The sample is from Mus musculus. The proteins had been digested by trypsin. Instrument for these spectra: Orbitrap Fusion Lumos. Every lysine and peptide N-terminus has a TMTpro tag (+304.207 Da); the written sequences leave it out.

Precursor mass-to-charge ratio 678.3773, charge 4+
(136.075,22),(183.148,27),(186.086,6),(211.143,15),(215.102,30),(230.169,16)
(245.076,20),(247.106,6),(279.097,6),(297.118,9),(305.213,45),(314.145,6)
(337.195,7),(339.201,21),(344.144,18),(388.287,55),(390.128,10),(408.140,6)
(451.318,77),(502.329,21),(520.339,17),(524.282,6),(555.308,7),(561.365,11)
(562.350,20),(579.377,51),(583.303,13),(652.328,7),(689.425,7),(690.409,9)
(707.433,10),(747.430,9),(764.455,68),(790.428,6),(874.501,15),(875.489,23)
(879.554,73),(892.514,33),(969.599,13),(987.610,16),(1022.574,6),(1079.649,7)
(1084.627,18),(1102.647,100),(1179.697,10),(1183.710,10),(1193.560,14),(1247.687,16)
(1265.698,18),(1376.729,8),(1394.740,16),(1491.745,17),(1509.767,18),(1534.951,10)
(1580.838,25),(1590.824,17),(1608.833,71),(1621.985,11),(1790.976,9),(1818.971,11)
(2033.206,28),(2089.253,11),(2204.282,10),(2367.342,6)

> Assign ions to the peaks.
y1 +K (451.318); y2 +Q (579.377); y3 +Q (707.433); y4 +G (764.455); y5 +Q (892.514); y7 +PI (1102.647); y8 +K (1534.951); y9 +S (1621.985); b8 (1608.833); b10 +PI (1818.971); y2-H2O (561.365); y2-NH3 (562.350); y3-H2O (689.425); y3-NH3 (690.409); y4-NH3 (747.430); y5-NH3 (875.489); b8-H2O (1590.824); a8 (1580.838); a10 (1790.976); int PI-CO (183.148); int QG (186.086); int PI (211.143); int DE (245.076); int YD (279.097); int QGQ (314.145); int PIQ (339.201); int DEY-H2O (390.128); int DEY (408.140); int SK-H2O (502.329); int SK (520.339); int PIQGQ (524.282); imm Y (136.075); whole tag (305.213)

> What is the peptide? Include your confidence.
VDEYDYSKPIQGQQK
ID confidence: 99%

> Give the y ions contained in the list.
y1, y2, y3, y4, y5, y7, y8 and y9.

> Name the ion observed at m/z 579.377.
The ion observed at m/z 579.377 is y2. It represents the last 2 residues (QK), charge 1+.